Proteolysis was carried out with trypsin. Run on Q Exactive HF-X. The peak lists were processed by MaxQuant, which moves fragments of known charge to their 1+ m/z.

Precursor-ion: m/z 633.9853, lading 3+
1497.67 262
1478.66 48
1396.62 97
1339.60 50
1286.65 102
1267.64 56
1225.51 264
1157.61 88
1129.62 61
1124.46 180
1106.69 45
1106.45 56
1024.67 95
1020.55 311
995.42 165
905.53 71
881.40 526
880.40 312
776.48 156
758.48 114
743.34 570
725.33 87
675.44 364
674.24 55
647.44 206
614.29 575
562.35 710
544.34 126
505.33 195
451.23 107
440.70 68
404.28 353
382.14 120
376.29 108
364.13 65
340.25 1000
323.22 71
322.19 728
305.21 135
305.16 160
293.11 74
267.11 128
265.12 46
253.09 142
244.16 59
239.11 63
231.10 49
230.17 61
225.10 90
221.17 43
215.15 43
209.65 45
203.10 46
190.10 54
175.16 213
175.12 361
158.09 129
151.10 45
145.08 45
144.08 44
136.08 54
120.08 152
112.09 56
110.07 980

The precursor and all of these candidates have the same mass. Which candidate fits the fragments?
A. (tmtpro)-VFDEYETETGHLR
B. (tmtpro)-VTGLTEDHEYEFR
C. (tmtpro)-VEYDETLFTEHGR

Answer: B ((tmtpro)-VTGLTEDHEYEFR). b and y ions that find a matching peak: 2 for A, 19 for B and 2 for C.

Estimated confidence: 0.99
Fragment assignments: 110.07 -> Imm-H; 112.09 -> Imm-R-NH3; 120.08 -> Imm-F; 136.08 -> Imm-Y; 158.09 -> y1-NH3; 175.12 -> y1; 203.10 -> internal-TE-CO; 225.10 -> internal-DH-CO; 231.10 -> internal-TE; 239.11 -> internal-HE-CO; 253.09 -> internal-DH; 265.12 -> internal-EY-CO; 267.11 -> internal-HE; 293.11 -> internal-EY; 305.16 -> y2-NH3; 305.21 -> whole tag; 322.19 -> y2; 364.13 -> internal-EDH-H2O; 376.29 -> a1; 382.14 -> internal-EDH; 404.28 -> b1; 440.70 -> y6^2; 451.23 -> y3; 505.33 -> b2; 544.34 -> b3-H2O; 562.35 -> b3; 614.29 -> y4; 647.44 -> a4; 675.44 -> b4; 725.33 -> y5-H2O; 743.34 -> y5; 758.48 -> b5-H2O; 776.48 -> b5; 880.40 -> y6; 905.53 -> b6; 995.42 -> y7; 1020.55 -> b7; 1106.45 -> y8-H2O; 1124.46 -> y8; 1129.62 -> a8; 1157.61 -> b8; 1225.51 -> y9; 1286.65 -> b9; 1478.66 -> y12-H2O